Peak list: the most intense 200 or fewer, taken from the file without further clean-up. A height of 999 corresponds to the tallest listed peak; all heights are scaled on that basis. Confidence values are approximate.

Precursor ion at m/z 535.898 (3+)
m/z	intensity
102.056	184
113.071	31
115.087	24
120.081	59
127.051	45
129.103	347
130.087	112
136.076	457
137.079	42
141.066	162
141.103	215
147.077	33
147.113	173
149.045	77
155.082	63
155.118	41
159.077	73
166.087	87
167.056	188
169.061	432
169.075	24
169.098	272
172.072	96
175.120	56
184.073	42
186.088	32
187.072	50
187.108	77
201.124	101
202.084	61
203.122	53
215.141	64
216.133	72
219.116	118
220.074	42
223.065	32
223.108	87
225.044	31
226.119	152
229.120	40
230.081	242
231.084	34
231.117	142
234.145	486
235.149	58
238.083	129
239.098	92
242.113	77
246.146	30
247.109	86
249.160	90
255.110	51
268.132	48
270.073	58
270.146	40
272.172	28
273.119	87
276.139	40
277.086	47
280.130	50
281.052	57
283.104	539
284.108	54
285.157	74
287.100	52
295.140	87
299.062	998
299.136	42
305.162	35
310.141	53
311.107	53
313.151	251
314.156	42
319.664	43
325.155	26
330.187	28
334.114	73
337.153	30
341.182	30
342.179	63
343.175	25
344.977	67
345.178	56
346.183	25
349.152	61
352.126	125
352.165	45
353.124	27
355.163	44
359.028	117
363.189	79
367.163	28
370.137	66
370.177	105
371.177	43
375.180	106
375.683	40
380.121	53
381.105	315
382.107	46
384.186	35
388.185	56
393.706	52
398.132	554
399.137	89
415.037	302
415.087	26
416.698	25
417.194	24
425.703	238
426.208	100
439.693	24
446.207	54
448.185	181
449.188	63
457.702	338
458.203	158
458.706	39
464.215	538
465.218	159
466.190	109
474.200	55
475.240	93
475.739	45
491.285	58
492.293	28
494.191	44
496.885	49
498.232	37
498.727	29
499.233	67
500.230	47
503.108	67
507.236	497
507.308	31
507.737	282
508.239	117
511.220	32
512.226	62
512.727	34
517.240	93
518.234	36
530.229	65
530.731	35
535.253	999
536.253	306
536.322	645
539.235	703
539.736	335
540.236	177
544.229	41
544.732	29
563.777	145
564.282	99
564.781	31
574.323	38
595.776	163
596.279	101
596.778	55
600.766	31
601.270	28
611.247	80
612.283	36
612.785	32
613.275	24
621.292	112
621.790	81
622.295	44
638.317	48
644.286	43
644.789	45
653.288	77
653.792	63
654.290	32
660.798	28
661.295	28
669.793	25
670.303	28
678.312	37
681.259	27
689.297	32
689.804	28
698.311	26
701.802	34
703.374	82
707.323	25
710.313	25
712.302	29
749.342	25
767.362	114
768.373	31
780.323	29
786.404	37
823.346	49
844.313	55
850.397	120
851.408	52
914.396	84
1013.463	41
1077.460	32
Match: EGNDLYM[Oxidation]EM[Oxidation]KESK
Posterior probability: 99%
Molecular formula: C65H104N16O27S2; Theoretical neutral mass: 1604.6698 Da; Bond coverage: 11 of 12; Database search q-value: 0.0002; From protein: ATP synthase subunit beta, chloroplastic (atpB, P06284); Species: Marchantia polymorpha; Measured neutral mass: 1604.672 Da; Residues whose order the peaks leave open: E1-G2
Peak assignments: 147.113 y1; 234.145 y2; 363.189 y3; 491.285 y4; 246.146 y4^2+; 638.317 y5; 319.664 y5^2+; 767.362 y6; 384.186 y6^2+; 914.396 y7; 457.702 y7^2+; 1077.460 y8; 539.235 y8^2+; 595.776 y9^2+; 653.288 y10^2+; 710.313 y11^2+; 187.072 b2; 129.103 y1-H2O; 130.087 y1-NH3; 216.133 y2-H2O; 345.178 y3-H2O; 574.323 y5-CH4SO; 621.292 y5-NH3; 749.342 y6-H2O; 375.180 y6-H2O^2+; 850.397 y7-CH4SO; 425.703 y7-CH4SO^2+; 1013.463 y8-CH4SO; 507.236 y8-CH4SO^2+; 563.777 y9-CH4SO^2+; 644.286 y10-H2O^2+; 678.312 y11-CH4SO^2+; 701.802 y11-NH3^2+; 169.061 b2-H2O; 283.104 b3-H2O; 398.132 b4-H2O; 511.220 b5-H2O; 102.056 a1; 159.077 a2; 273.119 a3; 530.229 prec-NH3^3+; 287.100 int GND; 136.076 Imm-Y; 137.079 Imm-Y isotope; 235.149 y2 isotope; 284.108 b3-H2O isotope; 346.183 y3-H2O isotope; 375.683 y6-H2O^2+ isotope; 399.137 b4-H2O isotope; 426.208 y7-CH4SO^2+ isotope; 458.203 y7^2+ isotope; 458.706 y7^2+ 2nd isotope; 507.737 y8-CH4SO^2+ isotope; 508.239 y8-CH4SO^2+ 2nd isotope; 539.736 y8^2+ isotope; 540.236 y8^2+ 2nd isotope; 564.282 y9-CH4SO^2+ isotope; 564.781 y9-CH4SO^2+ 2nd isotope; 596.279 y9^2+ isotope; 596.778 y9^2+ 2nd isotope; 622.295 y5-NH3 isotope; 644.789 y10-H2O^2+ isotope; 653.792 y10^2+ isotope; 654.290 y10^2+ 2nd isotope; 851.408 y7-CH4SO isotope

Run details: The sample is from Marchantia polymorpha. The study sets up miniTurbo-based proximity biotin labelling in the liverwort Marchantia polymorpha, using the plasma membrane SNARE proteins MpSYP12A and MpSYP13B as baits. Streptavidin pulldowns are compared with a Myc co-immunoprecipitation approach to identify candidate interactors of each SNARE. Digestion was done with trypsin. The peptide ions were fragmented by HCD; the mass spectrometer was Q Exactive.